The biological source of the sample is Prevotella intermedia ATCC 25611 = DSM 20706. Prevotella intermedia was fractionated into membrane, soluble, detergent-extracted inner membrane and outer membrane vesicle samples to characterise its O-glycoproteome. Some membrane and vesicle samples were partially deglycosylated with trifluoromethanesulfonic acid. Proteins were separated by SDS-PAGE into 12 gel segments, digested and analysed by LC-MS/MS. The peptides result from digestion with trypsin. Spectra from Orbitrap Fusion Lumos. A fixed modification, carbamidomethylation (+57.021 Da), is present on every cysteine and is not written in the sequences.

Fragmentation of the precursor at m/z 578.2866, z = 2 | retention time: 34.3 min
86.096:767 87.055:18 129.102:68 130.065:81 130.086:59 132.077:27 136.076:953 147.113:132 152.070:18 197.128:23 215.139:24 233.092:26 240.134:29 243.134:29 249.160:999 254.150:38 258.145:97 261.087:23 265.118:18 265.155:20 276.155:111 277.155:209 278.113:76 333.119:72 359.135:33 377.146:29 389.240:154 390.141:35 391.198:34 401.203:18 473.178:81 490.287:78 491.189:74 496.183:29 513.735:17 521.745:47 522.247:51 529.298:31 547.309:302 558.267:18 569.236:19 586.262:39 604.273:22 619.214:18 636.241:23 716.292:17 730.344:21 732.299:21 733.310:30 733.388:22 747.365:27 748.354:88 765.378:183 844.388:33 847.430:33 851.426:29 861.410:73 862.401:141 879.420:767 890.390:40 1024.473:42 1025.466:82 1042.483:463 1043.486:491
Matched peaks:
y1 147.113
y2 276.155
y3 389.240
y4 490.287
y5 547.309
y6 765.378
y7 879.420
y8 1042.483
y8 2+ 521.745
b2 277.155
b3 391.198
y1-H2O 129.102
y1-NH3 130.086
y2-H2O 258.145
y5-H2O 529.298
y5-H2O 2+ 265.155
y6-H2O 747.365
y6-NH3 748.354
y7-H2O 861.410
y8-H2O 1024.473
y8-NH3 1025.466
b7-H2O 862.401
a2 249.160
internal-TL-H2O 197.128
internal-TL 215.139
internal-LE 243.134
internal-YN 278.113
internal-NW(+31.99) 333.119
internal-W(+31.99)GT-H2O 359.135
internal-W(+31.99)GT 377.146
internal-NW(+31.99)G 390.141
internal-GTLE 401.203
internal-NW(+31.99)GT 491.189
internal-YNW(+31.99) 496.183
imm L/I 86.096
imm N 87.055
imm Y 136.076
y8 2+ M+1 522.247
y8 M+1 1043.486
Match: IYNW(+31.99)GTLEK 90%
Formula: C53H78N12O17
Bonds covered: 8 of 8
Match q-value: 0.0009
Observed mass: 1154.559 Da
Order not fixed by the main ion series: none